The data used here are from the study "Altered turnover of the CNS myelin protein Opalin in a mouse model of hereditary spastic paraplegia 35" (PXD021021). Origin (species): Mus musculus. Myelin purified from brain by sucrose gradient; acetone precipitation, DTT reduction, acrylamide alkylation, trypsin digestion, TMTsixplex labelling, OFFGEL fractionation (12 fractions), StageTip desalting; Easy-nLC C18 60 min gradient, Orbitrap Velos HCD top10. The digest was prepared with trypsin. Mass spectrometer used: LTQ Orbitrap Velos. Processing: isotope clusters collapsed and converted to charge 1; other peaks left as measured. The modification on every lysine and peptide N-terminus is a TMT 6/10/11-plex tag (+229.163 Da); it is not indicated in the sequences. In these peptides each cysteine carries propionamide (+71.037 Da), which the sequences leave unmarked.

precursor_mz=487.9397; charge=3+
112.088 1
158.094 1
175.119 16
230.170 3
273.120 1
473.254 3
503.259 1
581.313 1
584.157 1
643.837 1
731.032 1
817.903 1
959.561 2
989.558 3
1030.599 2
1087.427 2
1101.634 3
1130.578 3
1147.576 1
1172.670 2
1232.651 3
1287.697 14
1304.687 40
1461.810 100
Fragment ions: {"y1 +R": 175.119, "y5": 503.259, "y7 +KE": 989.558, "y9++ +GD": 581.313, "b3 +AGD": 473.254, "b5 +KE": 959.561, "b6 +A": 1030.599, "b7 +A": 1101.634, "b8 +A": 1172.670, "b9 +D": 1287.697, "y1-NH3": 158.094, "y2-NH3": 273.120, "precursor": 1461.810, "immonium R-NH3": 112.088, "whole tag": 230.170}
Interpretation: AGDKEAAADR [confident]
Modifications: only the fixed ones | Formula: C55[13C]8H106N16[15N]2O21 | Calculated monoisotopic mass: 1460.7989 Da | Matched intensity: 74% | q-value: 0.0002 | Protein: Contactin-2 (Cntn2, Q61330) | Protein positions: 856-865 | Measured neutral mass: 1460.797 Da | Residues whose order the peaks leave open: G2-D3, K4-E5